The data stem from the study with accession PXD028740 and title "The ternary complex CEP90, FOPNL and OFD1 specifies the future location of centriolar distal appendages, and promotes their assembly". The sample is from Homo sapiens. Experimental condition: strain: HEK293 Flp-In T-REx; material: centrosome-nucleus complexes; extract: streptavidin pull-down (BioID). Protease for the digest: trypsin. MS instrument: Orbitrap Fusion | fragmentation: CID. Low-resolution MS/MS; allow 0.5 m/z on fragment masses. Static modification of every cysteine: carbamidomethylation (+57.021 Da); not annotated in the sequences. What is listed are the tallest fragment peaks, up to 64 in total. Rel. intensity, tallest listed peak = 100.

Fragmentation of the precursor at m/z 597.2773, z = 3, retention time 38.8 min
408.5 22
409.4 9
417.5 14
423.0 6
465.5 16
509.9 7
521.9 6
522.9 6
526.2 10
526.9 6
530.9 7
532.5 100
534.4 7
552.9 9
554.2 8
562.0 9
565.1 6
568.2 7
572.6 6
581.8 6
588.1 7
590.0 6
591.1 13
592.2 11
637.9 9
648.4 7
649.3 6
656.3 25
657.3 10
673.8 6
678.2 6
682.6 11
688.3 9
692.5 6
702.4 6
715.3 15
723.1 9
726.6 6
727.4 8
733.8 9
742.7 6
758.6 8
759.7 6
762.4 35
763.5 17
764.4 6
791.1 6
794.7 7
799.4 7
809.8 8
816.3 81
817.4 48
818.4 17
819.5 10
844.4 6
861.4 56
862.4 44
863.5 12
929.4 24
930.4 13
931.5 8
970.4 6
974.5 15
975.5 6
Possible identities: {"AVHPAGDNVICGSYDSK": "highly likely, 90%"}
Modifications: only the fixed ones; Formula: C75H116N22O27S; Calculated monoisotopic mass: 1788.8101 Da; Cleavages seen: 5 of 16; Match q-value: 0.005; Source protein: Ribosome biogenesis protein BOP1 (BOP1, Q14137); Location: 627-643; Cleavage: one end was not made by the enzyme; Stretches of unproven order: A1-D7, G12-K17
Interpreted peaks: 465.5 (y8^2), 648.4 (b7), 656.3 (y6), 657.3 (y6 M+1), 762.4 (b8), 763.5 (b8 M+1), 816.3 (y7), 817.4 (y7 M+1), 844.4 (b9-17), 861.4 (b9), 929.4 (y8), 930.4 (y8 M+1), 974.5 (b10), 975.5 (b10 M+1)